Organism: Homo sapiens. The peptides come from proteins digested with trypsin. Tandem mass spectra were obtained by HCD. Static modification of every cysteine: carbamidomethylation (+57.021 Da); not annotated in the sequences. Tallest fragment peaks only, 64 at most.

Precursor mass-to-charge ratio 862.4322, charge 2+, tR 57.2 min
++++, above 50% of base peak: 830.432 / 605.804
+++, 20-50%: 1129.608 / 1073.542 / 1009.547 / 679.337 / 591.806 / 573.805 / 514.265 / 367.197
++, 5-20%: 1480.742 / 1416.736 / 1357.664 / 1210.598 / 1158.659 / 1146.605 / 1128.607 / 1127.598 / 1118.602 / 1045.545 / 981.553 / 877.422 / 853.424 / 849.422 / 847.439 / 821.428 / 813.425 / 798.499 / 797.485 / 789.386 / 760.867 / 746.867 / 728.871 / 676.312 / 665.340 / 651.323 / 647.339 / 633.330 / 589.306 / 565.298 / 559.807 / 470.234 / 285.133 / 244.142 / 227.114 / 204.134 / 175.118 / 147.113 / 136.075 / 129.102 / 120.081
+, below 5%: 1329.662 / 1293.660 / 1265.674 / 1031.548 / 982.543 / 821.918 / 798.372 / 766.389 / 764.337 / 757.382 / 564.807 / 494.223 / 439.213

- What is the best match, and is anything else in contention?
  #1 SRPEFM[Oxidation]LPVHFYGK	99%

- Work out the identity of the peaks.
  120.08 imm. F; 129.10 y1-H2O; 136.08 imm. Y; 147.11 y1; 204.13 y2; 227.11 b2-NH3; 244.14 b2; 285.13 int(HF); 367.20 y3; 439.21 b7++; 470.23 b4; 514.27 y4; 605.80 b10++; 651.32 y5; 679.34 b11++; 760.87 b12++; 764.34 b6; 789.39 b13++; 813.43 b7-CH4SO; 830.43 parent-CH4SO++; 847.44 y7; 849.42 a7; 853.42 parent-H2O++; 877.42 b7; 1009.55 b9-CH4SO; 1045.55 a9; 1073.54 b9; 1146.61 b10-CH4SO; 1210.60 b10; 1357.66 b11; 1416.74 y12-CH4SO